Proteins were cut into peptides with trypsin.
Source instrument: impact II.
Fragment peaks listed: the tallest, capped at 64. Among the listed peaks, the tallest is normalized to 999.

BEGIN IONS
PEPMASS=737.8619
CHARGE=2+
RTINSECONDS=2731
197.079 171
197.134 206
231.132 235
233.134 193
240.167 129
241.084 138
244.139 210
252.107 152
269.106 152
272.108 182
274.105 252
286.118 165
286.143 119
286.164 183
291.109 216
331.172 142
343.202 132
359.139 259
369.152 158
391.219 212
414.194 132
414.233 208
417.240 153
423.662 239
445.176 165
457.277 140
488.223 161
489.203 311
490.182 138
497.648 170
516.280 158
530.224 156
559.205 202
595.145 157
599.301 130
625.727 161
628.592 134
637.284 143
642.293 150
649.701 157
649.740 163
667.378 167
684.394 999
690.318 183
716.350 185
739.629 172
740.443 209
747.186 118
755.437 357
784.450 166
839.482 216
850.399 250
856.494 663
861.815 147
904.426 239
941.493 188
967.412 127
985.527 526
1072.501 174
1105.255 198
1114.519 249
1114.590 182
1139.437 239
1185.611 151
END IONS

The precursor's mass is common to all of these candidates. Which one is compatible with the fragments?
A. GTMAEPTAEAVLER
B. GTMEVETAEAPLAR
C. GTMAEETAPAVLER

Answer: C (GTMAEETAPAVLER). Series b and y, matched ions: 4 for A, 1 for B and 7 for C.

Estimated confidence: 99%
Fragment matches: 272.108 [b3-H2O]; 417.240 [y3]; 667.378 [y6-NH3]; 684.394 [y6]; 755.437 [y7]; 856.494 [y8]; 985.527 [y9]; 1114.590 [y10]; 1185.611 [y11]